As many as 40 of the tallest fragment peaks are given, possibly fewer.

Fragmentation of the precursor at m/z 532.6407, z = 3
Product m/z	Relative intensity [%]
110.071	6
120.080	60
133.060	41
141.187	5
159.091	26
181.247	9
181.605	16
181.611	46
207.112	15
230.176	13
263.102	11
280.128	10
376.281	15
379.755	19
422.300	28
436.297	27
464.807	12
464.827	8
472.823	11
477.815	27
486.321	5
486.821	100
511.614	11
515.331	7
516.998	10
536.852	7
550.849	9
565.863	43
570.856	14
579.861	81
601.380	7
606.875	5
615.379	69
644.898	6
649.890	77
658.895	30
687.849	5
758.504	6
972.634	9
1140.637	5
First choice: (tmt)-K(tmt)GNITWASFN
How sure: confident
Not ruled out: none found
Mods: a TMT 6/10/11-plex tag on the N-terminus and a TMT 6/10/11-plex tag on K1; Elemental formula: C68[13C]8H116N16[15N]2O19; Calculated mass: 1594.8873 Da; Bond coverage: 7 of 9; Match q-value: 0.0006; From protein: Trehalose-6-phosphate synthase (otsA, Q8XCE7); Organism: Escherichia coli; Measured neutral mass: 1594.900 Da; Termini: one end was not made by the enzyme
Ion assignments: 120.080 [Imm-F]; 133.060 [y1]; 159.091 [Imm-W]; 263.102 [y2-NH3]; 280.128 [y2]; 379.755 [b3^2+]; 436.297 [b4^2+]; 477.815 [b5-H2O^2+]; 486.821 [b5^2+]; 570.856 [b6-H2O^2+]; 579.861 [b6^2+]; 606.875 [b7-NH3^2+]; 615.379 [b7^2+]; 649.890 [b8-H2O^2+]; 658.895 [b8^2+]; 758.504 [b3]; 972.634 [b5]

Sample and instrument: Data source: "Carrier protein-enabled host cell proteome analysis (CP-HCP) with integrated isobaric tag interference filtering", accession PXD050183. The sample originates from Escherichia coli. Recorded for this sample: strain: DH5-alpha; material: cell lysate digest; medium: LB broth. enzyme=trypsin. Which instrument and fragmentation? Orbitrap Fusion and HCD.